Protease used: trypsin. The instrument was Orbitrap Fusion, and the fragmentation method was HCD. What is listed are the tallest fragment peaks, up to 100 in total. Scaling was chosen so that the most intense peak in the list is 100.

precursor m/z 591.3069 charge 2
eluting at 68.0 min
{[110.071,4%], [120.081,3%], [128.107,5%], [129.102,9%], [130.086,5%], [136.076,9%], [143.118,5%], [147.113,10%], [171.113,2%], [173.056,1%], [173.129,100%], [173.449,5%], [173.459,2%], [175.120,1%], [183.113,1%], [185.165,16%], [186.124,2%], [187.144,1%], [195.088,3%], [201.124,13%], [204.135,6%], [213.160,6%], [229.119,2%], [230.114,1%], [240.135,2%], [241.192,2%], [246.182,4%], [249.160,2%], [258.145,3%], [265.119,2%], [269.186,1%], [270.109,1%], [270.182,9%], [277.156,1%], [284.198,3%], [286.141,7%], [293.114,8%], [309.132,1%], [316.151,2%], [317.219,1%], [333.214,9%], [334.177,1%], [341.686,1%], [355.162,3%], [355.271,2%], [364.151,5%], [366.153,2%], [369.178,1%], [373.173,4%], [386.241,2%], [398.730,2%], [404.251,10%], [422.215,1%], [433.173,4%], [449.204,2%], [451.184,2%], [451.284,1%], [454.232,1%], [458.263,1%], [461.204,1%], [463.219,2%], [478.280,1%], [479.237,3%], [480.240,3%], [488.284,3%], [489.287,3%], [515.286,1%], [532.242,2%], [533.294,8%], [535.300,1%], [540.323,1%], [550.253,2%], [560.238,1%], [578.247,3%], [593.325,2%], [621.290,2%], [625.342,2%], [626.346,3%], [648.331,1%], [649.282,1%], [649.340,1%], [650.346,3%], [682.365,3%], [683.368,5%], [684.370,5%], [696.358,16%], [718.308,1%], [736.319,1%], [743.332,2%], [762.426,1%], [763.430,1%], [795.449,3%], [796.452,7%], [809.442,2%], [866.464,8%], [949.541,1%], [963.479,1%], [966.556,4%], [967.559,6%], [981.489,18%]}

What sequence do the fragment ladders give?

The neutral mass of the precursor (m/z 591.3069, 2+) is 1180.599 Da.

The y series goes from the C-terminus, and its starting value is water plus a proton (19.018):
y1 147.113: +128.095 = K
y2 246.182: +99.069 = V
y3 333.214: +87.032 = S
y4 404.251: +71.037 = A
y5 533.294: +129.043 = E
y6 696.358: +163.064 = Y
y7 809.442: +113.084 = L/I
y8 866.464: +57.022 = G
y9 981.489: +115.025 = D
Beyond the last y ion, up to the whole peptide (MH+): 200.12 = maybe L/I + S, or T + V; order not shown

b series | from N-terminus | start H+ (1.007):
b2 201.124: +200.117 = maybe L/I + S, or T + V; order not shown
b3 316.151: +115.027 = D
b4 373.173: +57.022 = G

Sequence with mass gaps: <200.117>DGLYEASVK. L is written for L/I.

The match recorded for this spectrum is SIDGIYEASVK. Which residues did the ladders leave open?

200.117 = SI (calculated 200.116)
Peptide mass: 1180.598 Da (calculated).

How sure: 99%
Labelled peaks: 147.11 [y1], 246.18 [y2], 333.21 [y3], 404.25 [y4], 533.29 [y5], 696.36 [y6], 809.44 [y7], 866.46 [y8], 981.49 [y9], 201.12 [b2], 316.15 [b3], 373.17 [b4], 129.10 [y1-H2O], 130.09 [y1-NH3], 386.24 [y4-H2O], 515.29 [y5-H2O], 258.15 [y5-H2O^2], 963.48 [y9-H2O], 183.11 [b2-H2O], 355.16 [b4-H2O], 173.13 [a2], 143.12 [GI-CO internal], 171.11 [GI internal], 173.06 [DG internal], 229.12 [ID internal], 249.16 [IY-CO internal], 265.12 [YE-CO internal], 277.16 [IY internal], 286.14 [IDG internal], 293.11 [YE internal], 334.18 [GIY internal], 364.15 [YEA internal], 449.20 [DGIY internal], 451.18 [YEAS internal], 463.22 [GIYE internal], 136.08 [imm. Y]